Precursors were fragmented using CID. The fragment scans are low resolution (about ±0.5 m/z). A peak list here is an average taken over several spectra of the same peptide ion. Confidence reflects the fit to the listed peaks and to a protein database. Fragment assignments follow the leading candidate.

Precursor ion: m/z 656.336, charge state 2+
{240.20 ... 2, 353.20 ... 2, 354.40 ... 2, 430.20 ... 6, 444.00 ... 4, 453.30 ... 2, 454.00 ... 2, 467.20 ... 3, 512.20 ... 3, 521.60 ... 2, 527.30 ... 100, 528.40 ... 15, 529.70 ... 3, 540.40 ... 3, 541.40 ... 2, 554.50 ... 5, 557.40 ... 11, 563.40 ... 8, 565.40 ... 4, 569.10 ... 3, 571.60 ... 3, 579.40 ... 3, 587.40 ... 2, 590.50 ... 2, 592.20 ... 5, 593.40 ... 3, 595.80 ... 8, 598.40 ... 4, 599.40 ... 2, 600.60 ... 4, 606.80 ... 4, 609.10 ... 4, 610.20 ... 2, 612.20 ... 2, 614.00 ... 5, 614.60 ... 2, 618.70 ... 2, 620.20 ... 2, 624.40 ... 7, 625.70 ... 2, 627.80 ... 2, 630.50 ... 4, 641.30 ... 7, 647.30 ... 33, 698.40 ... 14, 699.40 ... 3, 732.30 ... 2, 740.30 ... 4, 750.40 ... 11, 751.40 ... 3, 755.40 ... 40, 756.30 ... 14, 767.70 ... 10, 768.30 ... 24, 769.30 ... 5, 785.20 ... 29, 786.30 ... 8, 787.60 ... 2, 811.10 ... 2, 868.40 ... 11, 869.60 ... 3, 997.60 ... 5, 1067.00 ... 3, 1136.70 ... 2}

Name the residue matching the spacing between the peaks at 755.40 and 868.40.
Measured gap 113.00 versus residue mass 113.08: a match to leucine or isoleucine (L/I).

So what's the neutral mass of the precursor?
In daltons, 1310.657, from (m/z − 1.00728) × 2.

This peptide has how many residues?
13 residues.

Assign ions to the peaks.
y5 at 527.30, y8 at 755.40, precursor-H2O^2 at 647.30, b8 at 785.20, b8-NH3 at 768.30, y5 M+1 at 528.40, y8 M+1 at 756.30, y7 at 698.40, y9 at 868.40, b5 at 557.40, b8 M+1 at 786.30, y11^2 at 563.40, y6 at 641.30, y4 at 430.20, b8-NH3 M+1 at 769.30, y10 at 997.60, y12^2 at 606.80, y7 M+1 at 699.40, y9 M+1 at 869.60, b5-NH3 at 540.40

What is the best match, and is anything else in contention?
VSQELGGNPPSAR - confident

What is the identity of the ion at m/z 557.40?
m/z 557.40 is b5: the first 5 residues (VSQEL), charge 1+.